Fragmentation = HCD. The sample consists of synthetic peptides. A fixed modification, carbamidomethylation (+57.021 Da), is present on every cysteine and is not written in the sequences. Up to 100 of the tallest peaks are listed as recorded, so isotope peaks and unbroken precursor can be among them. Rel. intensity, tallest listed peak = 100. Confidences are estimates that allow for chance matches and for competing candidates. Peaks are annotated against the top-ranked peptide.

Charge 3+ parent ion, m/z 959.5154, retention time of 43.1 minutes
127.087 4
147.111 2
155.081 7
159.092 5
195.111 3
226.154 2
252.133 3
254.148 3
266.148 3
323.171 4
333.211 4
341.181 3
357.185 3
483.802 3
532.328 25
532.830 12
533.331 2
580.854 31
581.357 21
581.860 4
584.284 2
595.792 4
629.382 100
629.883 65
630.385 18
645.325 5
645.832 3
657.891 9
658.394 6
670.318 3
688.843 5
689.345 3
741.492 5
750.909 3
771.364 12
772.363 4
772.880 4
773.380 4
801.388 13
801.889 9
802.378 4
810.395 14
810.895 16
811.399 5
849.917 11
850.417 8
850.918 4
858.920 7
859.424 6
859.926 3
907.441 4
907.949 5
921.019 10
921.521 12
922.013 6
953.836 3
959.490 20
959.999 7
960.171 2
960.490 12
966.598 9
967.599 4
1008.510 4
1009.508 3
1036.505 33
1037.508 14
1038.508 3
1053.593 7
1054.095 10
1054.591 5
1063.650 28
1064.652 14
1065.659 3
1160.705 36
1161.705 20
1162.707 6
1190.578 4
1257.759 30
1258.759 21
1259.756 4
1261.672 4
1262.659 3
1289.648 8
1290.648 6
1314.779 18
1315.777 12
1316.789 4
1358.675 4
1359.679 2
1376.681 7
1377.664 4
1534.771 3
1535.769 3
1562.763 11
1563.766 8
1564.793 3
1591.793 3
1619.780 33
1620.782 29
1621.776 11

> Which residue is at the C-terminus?
K (lysine).

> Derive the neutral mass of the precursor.
Taking the proton mass 1.00728 off the m/z and then multiplying by 3 gives 2875.524 Da.

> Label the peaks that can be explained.
147.111: y1
333.211: y3
741.492: y7
966.598: y10
483.802: y10++
1063.650: y11
532.328: y11++
1160.705: y12
580.854: y12++
1257.759: y13
629.382: y13++
1314.779: y14
657.891: y14++
921.019: y19++
1053.593: y22++
357.185: b3
670.318: b6
771.364: b7
1036.505: b10
1190.578: b12
595.792: b12++
1289.648: b13
645.325: b13++
1376.681: b14
688.843: b14++
1562.763: b15
1619.780: b16
810.395: b16++
858.920: b17++
907.441: b18++
1358.675: b14-H2O
772.880: b15-H2O++
801.388: b16-H2O++
849.917: b17-H2O++
1008.510: a10
1534.771: a15
1591.793: a16
953.836: prec-NH3+++
127.087: internal PG-CO
155.081: internal PG
195.111: internal PP
252.133: internal GPP
254.148: internal PGV
266.148: internal PPA
323.171: internal PAPG
341.181: internal PGVS
584.284: internal PGVSWG
159.092: immonium W
532.830: y11++ M+1
533.331: y11++ M+2
581.357: y12++ M+1
581.860: y12++ M+2
629.883: y13++ M+1
630.385: y13++ M+2
645.832: b13++ M+1
658.394: y14++ M+1
689.345: b14++ M+1
772.363: b7 M+1
773.380: b15-H2O++ M+1
801.889: b16-H2O++ M+1
810.895: b16++ M+1
811.399: b16++ M+2
850.417: b17-H2O++ M+1
850.918: b17-H2O++ M+2
859.424: b17++ M+1
859.926: b17++ M+2
907.949: b18++ M+1
921.521: y19++ M+1
967.599: y10 M+1
1009.508: a10 M+1
1037.508: b10 M+1
1038.508: b10 M+2
1054.095: y22++ M+1
1054.591: y22++ M+2
1064.652: y11 M+1
1065.659: y11 M+2
1161.705: y12 M+1
1162.707: y12 M+2
1258.759: y13 M+1
1259.756: y13 M+2
1290.648: b13 M+1
1315.777: y14 M+1
1316.789: y14 M+2
1359.679: b14-H2O M+1
1535.769: a15 M+1
1563.766: b15 M+1
1620.782: b16 M+1
1621.776: b16 M+2

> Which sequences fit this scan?
AERPSETPPAPGVSWGPPPPGAPVVISVK (99%)

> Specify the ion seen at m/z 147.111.
m/z 147.111 is y1: the last residue (K), charge 1+.